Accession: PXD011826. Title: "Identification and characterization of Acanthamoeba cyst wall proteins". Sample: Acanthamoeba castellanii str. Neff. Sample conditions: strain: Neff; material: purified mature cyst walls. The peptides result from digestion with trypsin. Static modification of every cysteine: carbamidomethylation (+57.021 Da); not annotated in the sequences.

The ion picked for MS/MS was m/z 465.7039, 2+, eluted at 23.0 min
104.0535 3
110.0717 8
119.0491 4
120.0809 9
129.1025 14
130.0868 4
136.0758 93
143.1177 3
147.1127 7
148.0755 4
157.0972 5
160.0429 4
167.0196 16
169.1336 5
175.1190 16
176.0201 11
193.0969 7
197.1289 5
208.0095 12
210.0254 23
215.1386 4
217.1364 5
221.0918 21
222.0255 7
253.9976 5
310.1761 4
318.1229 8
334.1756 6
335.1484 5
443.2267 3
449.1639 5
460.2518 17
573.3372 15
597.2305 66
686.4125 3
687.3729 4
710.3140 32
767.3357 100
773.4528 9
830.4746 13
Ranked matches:
- YGLMMCR - 0.99
Mods: only the fixed ones | Chemical formula: C38H63N11O10S3 | Monoisotopic mass: 929.3922 Da | Share of listed intensity explained: 62% | Bonds covered: 5 of 6 | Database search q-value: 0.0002 | Precursor neutral mass: 929.393 Da | Residues whose order the peaks leave open: none
Ions assigned:
m/z 104.0535: M immonium
m/z 136.0758: Y immonium
m/z 175.1190: y1
m/z 193.0969: a2
m/z 221.0918: b2
m/z 318.1229: y2-NH3
m/z 334.1756: b3
m/z 335.1484: y2
m/z 449.1639: y3-NH3
m/z 597.2305: y4
m/z 710.3140: y5
m/z 767.3357: y6